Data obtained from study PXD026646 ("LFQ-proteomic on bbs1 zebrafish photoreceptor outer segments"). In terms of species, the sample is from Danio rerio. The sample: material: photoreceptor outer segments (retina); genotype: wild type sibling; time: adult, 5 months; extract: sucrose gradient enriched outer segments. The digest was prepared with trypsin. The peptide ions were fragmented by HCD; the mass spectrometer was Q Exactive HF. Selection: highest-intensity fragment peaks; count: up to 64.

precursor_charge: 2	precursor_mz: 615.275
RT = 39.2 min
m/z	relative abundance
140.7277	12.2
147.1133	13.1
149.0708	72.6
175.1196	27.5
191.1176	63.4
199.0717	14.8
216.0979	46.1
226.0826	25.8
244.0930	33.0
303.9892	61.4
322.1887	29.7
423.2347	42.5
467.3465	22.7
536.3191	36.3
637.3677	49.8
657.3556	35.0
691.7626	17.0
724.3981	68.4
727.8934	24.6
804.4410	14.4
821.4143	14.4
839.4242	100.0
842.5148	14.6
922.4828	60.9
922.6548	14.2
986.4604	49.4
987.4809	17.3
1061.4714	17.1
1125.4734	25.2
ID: NEM(ox)DSTLTFR, almost certain
PTMs: oxidation on M3 | Elemental formula: C50H80N14O20S | Explained intensity: 51% | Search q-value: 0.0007 | Protein's organism: Danio rerio
Identified fragments:
y(1)+: 175.1196
a(2)+: 216.0979
b(2)-H2O+: 226.0826
b(2)+: 244.0930
y(2)+: 322.1887
y(3)+: 423.2347
y(4)+: 536.3191
y(5)+: 637.3677
y(6)+: 724.3981
y(7)-H2O+: 821.4143
y(7)+: 839.4242
y(8)+: 986.4604